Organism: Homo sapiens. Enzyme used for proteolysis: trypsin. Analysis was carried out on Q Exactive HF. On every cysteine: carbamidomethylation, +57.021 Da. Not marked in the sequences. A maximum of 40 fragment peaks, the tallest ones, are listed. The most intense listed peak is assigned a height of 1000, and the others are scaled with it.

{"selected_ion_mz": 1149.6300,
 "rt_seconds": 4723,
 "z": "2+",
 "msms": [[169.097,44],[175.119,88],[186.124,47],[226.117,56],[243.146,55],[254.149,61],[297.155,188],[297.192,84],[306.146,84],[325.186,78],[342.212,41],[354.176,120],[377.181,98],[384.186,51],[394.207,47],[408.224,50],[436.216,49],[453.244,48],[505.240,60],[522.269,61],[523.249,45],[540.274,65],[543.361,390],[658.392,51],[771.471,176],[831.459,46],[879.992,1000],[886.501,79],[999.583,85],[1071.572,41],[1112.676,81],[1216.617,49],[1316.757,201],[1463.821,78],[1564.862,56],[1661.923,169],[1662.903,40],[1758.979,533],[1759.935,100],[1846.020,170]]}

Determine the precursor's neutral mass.
The neutral mass is 2297.245 Da, from (m/z − 1.00728) × 2.

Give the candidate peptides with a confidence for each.
VGPAQSPPTFGFLLDIDGVLVR (almost certain)

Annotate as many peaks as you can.
175.119: y1
543.361: y5
658.392: y6
771.471: y7
886.501: y8
999.583: y9
1112.676: y10
1316.757: y12
1463.821: y13
1564.862: y14
1661.923: y15
831.459: y15^2
1758.979: y16
879.992: y16^2
1846.020: y17
1071.572: y20^2
254.149: b3
325.186: b4
453.244: b5
540.274: b6
436.216: b5-NH3
522.269: b6-H2O
523.249: b6-NH3
297.192: a4
169.097: int(PA)
226.117: int(GPA)
297.155: int(PAQ)
306.146: int(TFG)
354.176: int(GPAQ)
384.186: int(PAQS)